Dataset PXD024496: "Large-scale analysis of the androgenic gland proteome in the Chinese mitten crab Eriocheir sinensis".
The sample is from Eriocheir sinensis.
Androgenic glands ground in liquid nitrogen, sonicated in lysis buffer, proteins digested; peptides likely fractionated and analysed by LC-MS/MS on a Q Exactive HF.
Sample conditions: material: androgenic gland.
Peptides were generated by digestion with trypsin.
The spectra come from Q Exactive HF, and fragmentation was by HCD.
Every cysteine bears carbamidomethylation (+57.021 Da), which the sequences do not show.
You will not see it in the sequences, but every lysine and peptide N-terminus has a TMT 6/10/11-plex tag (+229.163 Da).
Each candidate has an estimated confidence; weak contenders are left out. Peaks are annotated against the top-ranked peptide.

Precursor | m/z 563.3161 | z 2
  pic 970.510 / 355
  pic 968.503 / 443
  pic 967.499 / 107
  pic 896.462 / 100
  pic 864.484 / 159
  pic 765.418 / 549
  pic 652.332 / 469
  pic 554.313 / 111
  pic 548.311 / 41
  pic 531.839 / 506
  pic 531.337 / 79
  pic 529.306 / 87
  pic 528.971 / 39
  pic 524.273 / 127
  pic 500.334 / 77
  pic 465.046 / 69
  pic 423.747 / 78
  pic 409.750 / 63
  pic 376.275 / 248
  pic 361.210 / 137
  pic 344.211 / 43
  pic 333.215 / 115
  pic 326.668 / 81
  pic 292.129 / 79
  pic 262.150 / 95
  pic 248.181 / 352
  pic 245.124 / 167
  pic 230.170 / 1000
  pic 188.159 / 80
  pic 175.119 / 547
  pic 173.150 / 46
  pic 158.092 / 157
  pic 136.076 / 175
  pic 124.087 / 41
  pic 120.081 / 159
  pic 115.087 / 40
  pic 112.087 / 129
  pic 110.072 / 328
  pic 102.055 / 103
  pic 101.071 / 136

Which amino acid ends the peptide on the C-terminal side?
Arginine (R)

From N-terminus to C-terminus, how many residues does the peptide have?
The peptide has 7 residues.

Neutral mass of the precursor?
Neutral mass = 2 × (m/z − 1.00728) = 1124.618 Da.

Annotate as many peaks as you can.
  230.170 tag ion
  765.418 b4+
  175.119 y1+
  652.332 b3+
  136.076 immonium Y
  245.124 y2-NH3+
  864.484 b5+
  158.092 y1-NH3+
  361.210 b1+
  101.071 immonium Q
  112.087 immonium R-NH3
  524.273 b2+
  333.215 a1+
  554.313 precursor-H2O++
  262.150 y2+

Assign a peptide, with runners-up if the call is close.
MYQLVSR
How sure: 0.98

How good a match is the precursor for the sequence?
The deviation from the calculated m/z of 563.3180 is -3.4 ppm.

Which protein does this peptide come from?
Cullin-1 (Cul1, A0A140D041), residues 338 to 344.

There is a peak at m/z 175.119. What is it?
At m/z 175.119 the ion is y1+, which denotes the last residue (R), charge 1+.

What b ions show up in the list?
b1, b2, b3, b4 and b5.